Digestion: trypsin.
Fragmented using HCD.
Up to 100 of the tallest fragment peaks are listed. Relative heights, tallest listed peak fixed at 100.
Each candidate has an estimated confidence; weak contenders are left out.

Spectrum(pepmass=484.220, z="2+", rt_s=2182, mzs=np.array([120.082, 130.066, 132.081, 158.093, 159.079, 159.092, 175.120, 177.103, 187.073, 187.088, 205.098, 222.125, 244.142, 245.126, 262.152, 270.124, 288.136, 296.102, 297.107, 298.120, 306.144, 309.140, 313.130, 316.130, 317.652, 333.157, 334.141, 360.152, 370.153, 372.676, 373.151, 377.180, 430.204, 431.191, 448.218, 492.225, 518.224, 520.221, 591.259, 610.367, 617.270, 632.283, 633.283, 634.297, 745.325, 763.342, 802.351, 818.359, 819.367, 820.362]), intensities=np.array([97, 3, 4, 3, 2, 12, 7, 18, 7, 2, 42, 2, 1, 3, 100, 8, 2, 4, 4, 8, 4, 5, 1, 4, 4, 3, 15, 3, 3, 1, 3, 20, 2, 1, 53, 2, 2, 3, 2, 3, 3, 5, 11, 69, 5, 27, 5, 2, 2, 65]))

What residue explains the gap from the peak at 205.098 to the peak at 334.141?
The match is glutamine (Q) with deamidation: gap 129.043, residue mass 129.043.

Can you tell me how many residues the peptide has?
A total of 8 residues.

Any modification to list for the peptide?
Yes, the following: deamidation on Q3.

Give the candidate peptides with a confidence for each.
1. FGQ(deam)WADSR	confident, 99%

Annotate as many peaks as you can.
120.082 F immonium | 158.093 y1-NH3+ | 159.079 GQ(deam)-CO internal | 159.092 W immonium | 175.120 y1+ | 177.103 a2+ | 187.073 GQ(deam) internal | 187.088 b2-H2O+ | 205.098 b2+ | 244.142 y2-H2O+ | 245.126 y2-NH3+ | 262.152 y2+ | 306.144 a3+ | 309.140 y5-NH3++ | 316.130 b3-H2O+ | 317.652 y5++ | 334.141 b3+ | 360.152 y3-NH3+ | 373.151 GQ(deam)W internal | 377.180 y3+ | 430.204 y4-H2O+ | 431.191 y4-NH3+ | 448.218 y4+ | 492.225 a4+ | 520.221 b4+ | 591.259 b5+ | 617.270 y5-NH3+ | 634.297 y5+ | 745.325 y6-H2O+ | 763.342 y6+ | 802.351 y7-H2O+ | 820.362 y7+

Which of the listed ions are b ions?
b2, b3, b4 and b5.

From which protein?
Homer protein homolog 1 (HOMER1, Q86YM7), residues 74 to 81; number of other genes with the same peptide: 2.

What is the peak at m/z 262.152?
The ion y2+ accounts for m/z 262.152: the last 2 residues (SR), charge 1+.

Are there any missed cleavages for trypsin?
Missed cleavages: none.